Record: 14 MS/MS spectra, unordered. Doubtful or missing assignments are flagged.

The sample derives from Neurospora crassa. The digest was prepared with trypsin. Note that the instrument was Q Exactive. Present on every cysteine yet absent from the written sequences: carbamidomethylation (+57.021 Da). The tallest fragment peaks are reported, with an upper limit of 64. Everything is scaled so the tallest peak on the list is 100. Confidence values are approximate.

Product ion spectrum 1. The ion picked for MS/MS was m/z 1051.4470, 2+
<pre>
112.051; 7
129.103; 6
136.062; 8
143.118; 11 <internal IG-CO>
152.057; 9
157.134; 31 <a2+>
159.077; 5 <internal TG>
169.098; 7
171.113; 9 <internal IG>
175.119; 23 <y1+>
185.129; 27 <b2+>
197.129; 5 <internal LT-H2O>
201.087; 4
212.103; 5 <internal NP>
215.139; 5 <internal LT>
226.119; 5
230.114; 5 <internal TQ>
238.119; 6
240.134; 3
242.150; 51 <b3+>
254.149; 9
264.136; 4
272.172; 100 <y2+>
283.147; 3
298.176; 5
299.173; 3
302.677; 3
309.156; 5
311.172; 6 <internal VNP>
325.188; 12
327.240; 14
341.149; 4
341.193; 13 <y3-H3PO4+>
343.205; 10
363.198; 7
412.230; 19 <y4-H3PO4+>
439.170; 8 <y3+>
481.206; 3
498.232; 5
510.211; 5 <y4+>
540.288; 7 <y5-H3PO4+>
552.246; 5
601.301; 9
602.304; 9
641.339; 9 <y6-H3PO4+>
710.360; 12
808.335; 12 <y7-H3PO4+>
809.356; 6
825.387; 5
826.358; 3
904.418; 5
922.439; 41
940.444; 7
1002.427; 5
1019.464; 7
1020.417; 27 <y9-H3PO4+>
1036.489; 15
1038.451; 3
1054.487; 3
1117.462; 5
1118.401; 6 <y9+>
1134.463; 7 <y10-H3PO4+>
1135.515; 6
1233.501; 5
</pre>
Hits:
1) AIGLTGNGSVNPDS(ph)TQAS(ph)PR - 90%
Chemical formula: C79H134N26O37P2

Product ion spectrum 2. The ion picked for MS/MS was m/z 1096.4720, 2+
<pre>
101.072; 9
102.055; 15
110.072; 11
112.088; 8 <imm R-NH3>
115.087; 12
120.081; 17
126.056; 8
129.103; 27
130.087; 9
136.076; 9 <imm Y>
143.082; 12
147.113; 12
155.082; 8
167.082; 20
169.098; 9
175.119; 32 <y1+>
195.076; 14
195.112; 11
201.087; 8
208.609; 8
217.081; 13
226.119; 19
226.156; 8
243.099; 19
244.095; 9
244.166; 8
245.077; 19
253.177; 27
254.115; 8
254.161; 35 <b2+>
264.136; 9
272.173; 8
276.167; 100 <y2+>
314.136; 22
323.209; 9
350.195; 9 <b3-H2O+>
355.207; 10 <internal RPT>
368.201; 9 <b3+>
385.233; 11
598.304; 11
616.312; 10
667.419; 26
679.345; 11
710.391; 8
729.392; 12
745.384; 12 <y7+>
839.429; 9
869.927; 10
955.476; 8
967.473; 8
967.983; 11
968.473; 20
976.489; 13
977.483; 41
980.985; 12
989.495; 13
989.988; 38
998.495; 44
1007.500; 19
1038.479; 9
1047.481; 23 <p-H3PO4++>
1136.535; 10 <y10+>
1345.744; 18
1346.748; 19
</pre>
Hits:
1) RPNS(ph)RPTS(ph)PMYPGSLDTR - 50%
2) RPNSRPT(ph)S(ph)PMYPGSLDTR - 20%
3) RPNS(ph)RPT(ph)SPMYPGSLDTR - 10%
The fragments leave the site open.

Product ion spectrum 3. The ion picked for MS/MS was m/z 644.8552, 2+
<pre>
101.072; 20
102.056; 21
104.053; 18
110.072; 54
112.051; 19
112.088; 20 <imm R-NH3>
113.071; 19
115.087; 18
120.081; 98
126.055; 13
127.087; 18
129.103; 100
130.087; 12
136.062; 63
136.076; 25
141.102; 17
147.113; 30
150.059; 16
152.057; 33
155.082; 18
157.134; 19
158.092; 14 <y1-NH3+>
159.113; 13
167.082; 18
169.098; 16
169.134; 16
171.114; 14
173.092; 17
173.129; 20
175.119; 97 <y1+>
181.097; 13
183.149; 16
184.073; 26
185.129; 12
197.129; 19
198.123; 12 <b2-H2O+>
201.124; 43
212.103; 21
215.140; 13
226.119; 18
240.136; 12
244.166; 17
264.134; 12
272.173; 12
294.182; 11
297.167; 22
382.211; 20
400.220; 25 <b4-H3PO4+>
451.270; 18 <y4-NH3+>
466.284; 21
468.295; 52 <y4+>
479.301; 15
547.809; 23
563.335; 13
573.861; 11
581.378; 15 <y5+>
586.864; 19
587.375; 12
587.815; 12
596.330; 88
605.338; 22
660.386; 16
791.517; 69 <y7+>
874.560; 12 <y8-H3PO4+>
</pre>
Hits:
1) KSTT(ph)PILPPVR - 85%
2) KS(ph)TTPILPPVR - 10%
3) KST(ph)TPILPPVR - 5%
The fragments leave the site open.
Chemical formula: C55H98N15O18P

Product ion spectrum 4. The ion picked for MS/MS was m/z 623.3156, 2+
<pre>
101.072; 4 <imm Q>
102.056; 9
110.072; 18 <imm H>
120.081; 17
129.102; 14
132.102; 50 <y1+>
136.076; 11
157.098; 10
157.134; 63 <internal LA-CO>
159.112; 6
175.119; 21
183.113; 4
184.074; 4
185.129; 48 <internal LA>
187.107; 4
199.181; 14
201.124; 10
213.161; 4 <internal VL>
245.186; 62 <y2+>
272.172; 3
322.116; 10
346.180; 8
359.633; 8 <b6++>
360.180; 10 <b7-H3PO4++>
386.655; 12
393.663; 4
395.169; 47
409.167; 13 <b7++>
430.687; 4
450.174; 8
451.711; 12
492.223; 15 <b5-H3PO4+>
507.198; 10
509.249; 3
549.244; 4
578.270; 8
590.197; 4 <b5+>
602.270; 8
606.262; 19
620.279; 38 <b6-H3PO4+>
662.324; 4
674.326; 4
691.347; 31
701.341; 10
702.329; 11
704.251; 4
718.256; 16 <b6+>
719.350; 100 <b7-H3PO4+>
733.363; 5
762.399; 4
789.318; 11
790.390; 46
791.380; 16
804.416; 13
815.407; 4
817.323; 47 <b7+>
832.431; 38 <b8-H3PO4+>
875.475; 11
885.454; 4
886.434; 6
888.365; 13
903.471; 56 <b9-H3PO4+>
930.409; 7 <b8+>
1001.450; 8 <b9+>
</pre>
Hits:
1) IGS(ph)HDQVLALI - 99%
Chemical formula: C52H89N14O19P

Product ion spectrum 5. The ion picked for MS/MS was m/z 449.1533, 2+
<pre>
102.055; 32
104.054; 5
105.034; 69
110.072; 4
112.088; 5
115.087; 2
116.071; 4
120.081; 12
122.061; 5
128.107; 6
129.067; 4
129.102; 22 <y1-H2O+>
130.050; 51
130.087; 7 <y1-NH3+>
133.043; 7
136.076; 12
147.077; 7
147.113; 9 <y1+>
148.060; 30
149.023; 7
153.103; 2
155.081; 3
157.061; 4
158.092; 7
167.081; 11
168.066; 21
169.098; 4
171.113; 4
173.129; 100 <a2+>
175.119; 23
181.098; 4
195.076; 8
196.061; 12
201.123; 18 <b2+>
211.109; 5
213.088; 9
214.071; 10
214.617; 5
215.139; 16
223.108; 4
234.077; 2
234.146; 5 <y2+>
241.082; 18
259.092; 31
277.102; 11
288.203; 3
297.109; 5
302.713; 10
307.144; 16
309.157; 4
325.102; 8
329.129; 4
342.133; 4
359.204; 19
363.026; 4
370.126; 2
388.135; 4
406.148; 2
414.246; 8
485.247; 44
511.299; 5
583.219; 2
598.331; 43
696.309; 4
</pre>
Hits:
1) TVDT(ph)S(ph)SK - 75%
2) T(ph)VDT(ph)SSK - 5%
The fragments leave the site open.

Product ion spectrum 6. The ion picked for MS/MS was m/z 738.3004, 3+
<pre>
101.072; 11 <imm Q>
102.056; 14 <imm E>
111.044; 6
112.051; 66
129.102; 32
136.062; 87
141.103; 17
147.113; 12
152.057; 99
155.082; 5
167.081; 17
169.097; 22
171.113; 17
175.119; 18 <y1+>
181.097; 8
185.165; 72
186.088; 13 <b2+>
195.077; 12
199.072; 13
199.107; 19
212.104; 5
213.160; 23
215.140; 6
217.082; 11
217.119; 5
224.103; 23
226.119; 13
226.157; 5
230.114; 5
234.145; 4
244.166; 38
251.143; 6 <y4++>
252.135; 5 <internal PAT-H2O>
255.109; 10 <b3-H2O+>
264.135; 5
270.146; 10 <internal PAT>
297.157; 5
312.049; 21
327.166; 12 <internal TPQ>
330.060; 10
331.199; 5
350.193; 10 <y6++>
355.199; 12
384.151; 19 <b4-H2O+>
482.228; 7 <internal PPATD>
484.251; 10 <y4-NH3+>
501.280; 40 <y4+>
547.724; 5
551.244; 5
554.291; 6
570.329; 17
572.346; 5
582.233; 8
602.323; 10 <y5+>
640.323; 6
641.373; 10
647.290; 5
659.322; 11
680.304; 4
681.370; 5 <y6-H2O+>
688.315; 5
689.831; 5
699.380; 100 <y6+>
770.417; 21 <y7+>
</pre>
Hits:
1) ANSEPS(ph)PPATDS(ph)EAPTPQTR - 25%
2) ANS(ph)EPS(ph)PPATDSEAPTPQTR - 20%
3) ANS(ph)EPSPPATDS(ph)EAPTPQTR - 15%
4) ANSEPS(ph)PPAT(ph)DSEAPTPQTR - 15%
The fragments leave the site open.

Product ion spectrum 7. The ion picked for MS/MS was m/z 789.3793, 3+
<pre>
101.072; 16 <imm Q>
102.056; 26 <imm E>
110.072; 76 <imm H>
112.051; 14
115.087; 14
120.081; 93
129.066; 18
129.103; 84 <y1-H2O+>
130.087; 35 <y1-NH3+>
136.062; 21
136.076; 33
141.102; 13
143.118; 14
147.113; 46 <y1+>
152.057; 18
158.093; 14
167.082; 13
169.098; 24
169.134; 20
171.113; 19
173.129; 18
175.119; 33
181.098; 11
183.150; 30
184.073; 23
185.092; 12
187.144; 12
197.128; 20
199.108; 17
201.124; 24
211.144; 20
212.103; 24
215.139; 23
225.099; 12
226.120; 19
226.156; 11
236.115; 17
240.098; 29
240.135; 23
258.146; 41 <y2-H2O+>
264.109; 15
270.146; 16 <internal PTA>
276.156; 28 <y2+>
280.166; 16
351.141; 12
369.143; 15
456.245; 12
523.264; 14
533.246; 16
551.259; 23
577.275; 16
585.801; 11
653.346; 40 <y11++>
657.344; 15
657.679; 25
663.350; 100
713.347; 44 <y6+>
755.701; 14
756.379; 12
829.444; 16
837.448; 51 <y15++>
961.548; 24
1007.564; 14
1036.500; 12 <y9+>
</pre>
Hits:
1) T(ph)SHSSIPTAVIRPPEPPQDEK - 25%
2) TS(ph)HSSIPTAVIRPPEPPQDEK - 25%
3) TSHS(ph)SIPTAVIRPPEPPQDEK - 20%
4) TSHSS(ph)IPTAVIRPPEPPQDEK - 15%
The fragments leave the site open.

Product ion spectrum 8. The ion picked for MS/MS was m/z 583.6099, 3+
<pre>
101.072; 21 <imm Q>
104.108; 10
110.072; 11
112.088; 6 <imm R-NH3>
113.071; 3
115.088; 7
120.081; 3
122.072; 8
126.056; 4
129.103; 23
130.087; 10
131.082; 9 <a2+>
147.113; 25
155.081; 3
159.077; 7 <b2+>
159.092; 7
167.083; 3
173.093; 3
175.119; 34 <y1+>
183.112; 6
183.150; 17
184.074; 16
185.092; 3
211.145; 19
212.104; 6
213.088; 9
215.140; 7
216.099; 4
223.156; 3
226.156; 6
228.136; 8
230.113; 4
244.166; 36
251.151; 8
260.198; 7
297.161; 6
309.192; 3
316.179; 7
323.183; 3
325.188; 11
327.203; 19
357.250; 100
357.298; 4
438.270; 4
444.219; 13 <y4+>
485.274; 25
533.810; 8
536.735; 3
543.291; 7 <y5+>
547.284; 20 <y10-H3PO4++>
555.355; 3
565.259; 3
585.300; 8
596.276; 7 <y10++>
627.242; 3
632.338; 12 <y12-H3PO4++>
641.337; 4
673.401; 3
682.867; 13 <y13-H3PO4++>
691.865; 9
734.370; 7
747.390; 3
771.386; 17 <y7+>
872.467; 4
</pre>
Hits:
1) ASQTGIPRS(ph)PMVGPDR - 99%
Chemical formula: C69H118N23O26PS

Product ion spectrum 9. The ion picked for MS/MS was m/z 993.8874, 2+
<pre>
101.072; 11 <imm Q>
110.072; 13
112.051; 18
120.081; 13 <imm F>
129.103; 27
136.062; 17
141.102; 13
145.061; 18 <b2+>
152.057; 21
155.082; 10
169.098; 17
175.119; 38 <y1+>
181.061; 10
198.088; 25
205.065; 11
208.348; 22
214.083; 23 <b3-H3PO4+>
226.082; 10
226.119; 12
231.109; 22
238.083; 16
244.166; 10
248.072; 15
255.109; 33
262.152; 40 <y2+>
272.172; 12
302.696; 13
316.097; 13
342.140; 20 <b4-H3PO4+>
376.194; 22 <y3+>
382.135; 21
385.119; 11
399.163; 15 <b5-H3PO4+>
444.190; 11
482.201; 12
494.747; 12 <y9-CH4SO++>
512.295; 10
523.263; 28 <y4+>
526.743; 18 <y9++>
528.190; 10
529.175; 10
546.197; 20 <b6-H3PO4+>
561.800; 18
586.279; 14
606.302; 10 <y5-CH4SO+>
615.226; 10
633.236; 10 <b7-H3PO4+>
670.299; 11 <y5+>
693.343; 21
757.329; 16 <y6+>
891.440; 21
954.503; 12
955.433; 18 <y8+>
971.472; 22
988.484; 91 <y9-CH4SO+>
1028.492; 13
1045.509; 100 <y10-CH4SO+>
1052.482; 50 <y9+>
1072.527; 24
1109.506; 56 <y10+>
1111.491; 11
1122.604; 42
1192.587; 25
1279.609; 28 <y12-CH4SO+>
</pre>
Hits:
1) SGS(ph)QGM(ox)SFGPPTSM(ox)FNSR - 50%
2) SGSQGM(ox)S(ph)FGPPTSM(ox)FNSR - 40%
3) S(ph)GSQGM(ox)SFGPPTSM(ox)FNSR - 10%
The fragments leave the site open.

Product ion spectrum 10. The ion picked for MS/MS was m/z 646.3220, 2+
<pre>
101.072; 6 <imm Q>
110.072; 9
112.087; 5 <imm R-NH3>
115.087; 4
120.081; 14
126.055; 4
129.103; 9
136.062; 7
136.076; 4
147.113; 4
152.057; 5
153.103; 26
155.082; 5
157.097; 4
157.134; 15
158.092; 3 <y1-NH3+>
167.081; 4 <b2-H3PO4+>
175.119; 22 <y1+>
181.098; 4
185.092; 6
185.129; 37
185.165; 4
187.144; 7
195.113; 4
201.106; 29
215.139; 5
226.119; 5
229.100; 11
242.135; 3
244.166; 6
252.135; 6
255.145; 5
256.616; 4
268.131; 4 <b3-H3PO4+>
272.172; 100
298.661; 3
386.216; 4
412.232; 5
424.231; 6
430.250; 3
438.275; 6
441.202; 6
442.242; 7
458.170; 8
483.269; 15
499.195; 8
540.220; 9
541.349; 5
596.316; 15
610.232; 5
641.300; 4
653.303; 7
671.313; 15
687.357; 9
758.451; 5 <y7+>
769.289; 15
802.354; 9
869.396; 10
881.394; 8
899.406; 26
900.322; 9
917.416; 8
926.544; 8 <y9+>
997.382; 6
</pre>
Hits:
1) S(ph)PTPATLAQGLR - 50%
2) SPT(ph)PATLAQGLR - 35%
The fragments leave the site open.

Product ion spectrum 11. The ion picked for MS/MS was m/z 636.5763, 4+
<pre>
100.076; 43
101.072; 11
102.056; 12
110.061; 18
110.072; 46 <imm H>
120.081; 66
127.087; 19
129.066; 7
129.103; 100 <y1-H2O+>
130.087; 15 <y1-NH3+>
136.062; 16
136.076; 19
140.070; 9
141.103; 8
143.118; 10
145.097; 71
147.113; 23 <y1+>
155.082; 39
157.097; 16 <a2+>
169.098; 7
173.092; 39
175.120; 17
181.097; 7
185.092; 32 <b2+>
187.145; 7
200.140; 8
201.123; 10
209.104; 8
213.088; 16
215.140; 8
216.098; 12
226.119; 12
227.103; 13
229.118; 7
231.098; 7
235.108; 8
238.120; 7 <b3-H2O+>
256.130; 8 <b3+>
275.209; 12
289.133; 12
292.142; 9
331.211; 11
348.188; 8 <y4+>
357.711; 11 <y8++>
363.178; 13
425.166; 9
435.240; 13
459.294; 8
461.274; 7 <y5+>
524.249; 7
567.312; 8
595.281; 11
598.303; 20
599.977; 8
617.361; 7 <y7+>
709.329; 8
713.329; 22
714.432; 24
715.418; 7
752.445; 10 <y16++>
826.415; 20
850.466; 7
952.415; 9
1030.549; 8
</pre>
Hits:
1) SPAPGHASS(ph)PAPGHASVIKPGVLGSGK - 65%
2) SPAPGHAS(ph)SPAPGHASVIKPGVLGSGK - 20%
3) SPAPGHASSPAPGHAS(ph)VIKPGVLGSGK - 5%
The fragments leave the site open.

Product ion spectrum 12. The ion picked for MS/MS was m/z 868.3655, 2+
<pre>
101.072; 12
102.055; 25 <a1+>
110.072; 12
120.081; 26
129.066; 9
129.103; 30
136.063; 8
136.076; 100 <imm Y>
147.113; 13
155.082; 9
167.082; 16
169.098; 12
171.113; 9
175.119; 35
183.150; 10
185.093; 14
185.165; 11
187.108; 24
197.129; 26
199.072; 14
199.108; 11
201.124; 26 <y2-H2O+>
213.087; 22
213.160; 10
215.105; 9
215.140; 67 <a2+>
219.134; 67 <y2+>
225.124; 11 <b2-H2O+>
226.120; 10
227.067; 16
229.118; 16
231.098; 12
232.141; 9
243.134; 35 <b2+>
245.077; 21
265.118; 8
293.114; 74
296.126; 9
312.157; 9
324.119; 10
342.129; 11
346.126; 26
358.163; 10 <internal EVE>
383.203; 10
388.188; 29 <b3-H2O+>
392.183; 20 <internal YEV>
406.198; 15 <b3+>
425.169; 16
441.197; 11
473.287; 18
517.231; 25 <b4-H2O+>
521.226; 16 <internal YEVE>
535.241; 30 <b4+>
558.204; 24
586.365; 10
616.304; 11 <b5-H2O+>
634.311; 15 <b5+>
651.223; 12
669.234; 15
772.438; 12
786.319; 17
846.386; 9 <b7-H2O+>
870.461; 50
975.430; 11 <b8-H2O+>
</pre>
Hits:
1) EIYEVETET(ph)EDVLS - 55%
2) EIYEVET(ph)ETEDVLS - 30%
The fragments leave the site open.

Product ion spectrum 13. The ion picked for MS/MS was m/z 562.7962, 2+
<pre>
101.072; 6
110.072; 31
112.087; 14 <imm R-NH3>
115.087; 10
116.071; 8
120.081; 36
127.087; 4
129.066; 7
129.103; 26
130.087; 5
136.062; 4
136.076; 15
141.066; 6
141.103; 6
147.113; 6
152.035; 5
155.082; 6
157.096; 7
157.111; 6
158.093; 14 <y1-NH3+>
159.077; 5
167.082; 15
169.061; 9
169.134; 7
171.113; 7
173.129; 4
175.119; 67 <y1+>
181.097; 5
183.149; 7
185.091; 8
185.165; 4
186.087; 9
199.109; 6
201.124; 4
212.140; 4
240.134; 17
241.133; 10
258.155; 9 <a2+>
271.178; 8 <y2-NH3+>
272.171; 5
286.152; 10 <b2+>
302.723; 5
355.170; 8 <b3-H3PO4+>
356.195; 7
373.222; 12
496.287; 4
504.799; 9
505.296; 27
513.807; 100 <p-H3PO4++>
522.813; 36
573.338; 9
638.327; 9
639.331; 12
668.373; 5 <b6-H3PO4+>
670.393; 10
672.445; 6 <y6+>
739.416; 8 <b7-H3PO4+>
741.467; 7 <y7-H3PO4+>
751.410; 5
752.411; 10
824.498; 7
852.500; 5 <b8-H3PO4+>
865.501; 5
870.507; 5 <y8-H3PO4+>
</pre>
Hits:
1) RES(ph)LSLALR - 95%
Chemical formula: C44H82N15O17P

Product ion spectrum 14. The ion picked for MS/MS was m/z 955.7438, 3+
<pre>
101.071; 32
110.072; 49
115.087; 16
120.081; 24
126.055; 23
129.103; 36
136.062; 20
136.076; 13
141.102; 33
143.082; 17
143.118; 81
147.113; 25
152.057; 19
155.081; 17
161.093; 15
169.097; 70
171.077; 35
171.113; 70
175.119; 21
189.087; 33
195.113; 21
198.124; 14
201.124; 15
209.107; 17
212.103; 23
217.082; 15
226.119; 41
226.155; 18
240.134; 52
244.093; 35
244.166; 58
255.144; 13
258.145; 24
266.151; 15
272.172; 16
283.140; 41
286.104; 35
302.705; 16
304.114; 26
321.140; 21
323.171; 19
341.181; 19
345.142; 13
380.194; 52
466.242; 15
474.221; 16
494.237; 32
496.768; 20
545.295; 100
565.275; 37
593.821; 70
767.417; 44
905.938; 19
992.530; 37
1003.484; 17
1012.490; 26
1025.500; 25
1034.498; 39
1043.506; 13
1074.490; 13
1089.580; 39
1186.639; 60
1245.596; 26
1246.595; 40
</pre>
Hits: unknown